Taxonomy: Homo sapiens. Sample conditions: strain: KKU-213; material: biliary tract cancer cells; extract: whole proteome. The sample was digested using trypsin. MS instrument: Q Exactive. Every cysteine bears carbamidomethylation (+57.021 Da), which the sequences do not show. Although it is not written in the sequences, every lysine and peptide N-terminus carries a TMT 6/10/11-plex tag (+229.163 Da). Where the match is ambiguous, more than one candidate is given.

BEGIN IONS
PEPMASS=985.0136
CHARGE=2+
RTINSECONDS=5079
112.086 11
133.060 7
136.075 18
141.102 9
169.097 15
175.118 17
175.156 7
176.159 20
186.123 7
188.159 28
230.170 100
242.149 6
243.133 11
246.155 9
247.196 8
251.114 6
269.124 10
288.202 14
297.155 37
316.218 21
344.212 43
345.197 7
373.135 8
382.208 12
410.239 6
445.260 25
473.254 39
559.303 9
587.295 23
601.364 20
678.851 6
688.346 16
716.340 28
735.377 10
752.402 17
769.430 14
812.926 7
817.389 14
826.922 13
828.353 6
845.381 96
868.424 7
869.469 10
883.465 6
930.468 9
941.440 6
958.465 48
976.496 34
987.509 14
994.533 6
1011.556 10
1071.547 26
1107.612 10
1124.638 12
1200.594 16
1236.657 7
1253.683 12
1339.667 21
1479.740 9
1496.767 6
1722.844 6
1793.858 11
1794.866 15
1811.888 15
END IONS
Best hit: NENEEILERPAQLAN
Certainty: confident
Modifications: only the fixed ones
Theoretical neutral mass: 1968.0115 Da
Precursor mass error: +0.6 ppm
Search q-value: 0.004
From protein: LIM domain and actin-binding protein 1 (LIMA1, Q9UHB6)
Precursor neutral mass: 1968.013 Da
Stretches of unproven order: P10-Q12
Annotation: 112.086 -> R-NH3 immonium, 133.060 -> y1, 141.102 -> int(PA-CO), 169.097 -> int(PA), 230.170 -> cleaved tag, 242.149 -> int(QL), 243.133 -> int(EI), 297.155 -> int(PAQ), 316.218 -> a1, 344.212 -> b1, 373.135 -> int(ENE), 410.239 -> int(PAQL), 445.260 -> a2, 473.254 -> b2, 559.303 -> a3, 587.295 -> b3, 678.851 -> b9^2, 688.346 -> a4, 716.340 -> b4, 752.402 -> y7-NH3, 769.430 -> y7, 817.389 -> a5, 826.922 -> b12^2, 828.353 -> b5-NH3, 845.381 -> b5, 883.465 -> b13^2, 930.468 -> a6, 941.440 -> b6-NH3, 958.465 -> b6, 976.496 -> prec-NH3^2, 994.533 -> y9-NH3, 1011.556 -> y9, 1071.547 -> b7, 1107.612 -> y10-NH3, 1124.638 -> y10, 1200.594 -> b8, 1236.657 -> y11-NH3, 1253.683 -> y11, 1339.667 -> b9-NH3, 1479.740 -> y13-NH3, 1496.767 -> y13